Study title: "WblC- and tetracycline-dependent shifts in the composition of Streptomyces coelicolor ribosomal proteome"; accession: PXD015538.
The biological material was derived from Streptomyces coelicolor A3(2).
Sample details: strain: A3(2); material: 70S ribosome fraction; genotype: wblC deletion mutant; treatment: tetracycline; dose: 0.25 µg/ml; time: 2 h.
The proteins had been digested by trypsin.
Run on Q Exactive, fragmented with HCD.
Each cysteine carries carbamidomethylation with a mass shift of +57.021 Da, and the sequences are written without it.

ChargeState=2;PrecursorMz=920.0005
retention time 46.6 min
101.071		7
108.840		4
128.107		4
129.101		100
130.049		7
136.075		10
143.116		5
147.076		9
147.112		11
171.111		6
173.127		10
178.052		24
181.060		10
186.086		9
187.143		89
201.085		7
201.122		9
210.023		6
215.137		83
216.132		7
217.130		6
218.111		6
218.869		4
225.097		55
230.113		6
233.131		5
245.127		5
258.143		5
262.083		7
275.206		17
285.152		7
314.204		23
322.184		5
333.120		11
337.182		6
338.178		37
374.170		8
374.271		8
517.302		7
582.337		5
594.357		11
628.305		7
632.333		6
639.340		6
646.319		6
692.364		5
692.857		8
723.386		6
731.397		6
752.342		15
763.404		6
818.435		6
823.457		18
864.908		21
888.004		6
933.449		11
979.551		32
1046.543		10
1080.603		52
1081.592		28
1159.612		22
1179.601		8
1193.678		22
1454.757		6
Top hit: TLVANM[Oxidation]ITGVTQGYVKK - 0.99
Theoretical neutral mass: 1837.9972 Da; Mass error: -5.8 ppm; Bond coverage: 11 of 16; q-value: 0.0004; Residues whose order the peaks leave open: T1-L2, N5-M6, G9-V10, T11-Q12, G13-Y14
Peaks accounted for: [(129.101, "y1-H2O"), (187.143, "a2"), (215.137, "b2"), (1080.603, "y10"), (979.551, "y9"), (314.204, "b3"), (1193.678, "y11"), (823.457, "y7"), (275.206, "y2"), (147.112, "y1"), (333.120, "int. ANM[Oxidation]"), (594.357, "y5"), (136.075, "imm(Y)"), (173.127, "int. VT-CO"), (201.122, "int. VT"), (186.086, "int. AN"), (374.271, "y3"), (628.305, "b6-H2O"), (285.152, "int. VAN"), (262.083, "int. NM[Oxidation]"), (101.071, "imm(Q)"), (1454.757, "y13"), (763.404, "y14++"), (171.111, "int. VA"), (230.113, "int. TQ"), (646.319, "b6"), (731.397, "y14-CH4SO++"), (888.004, "p-CH4SO++"), (143.116, "int. VA-CO"), (258.143, "int. TGV")]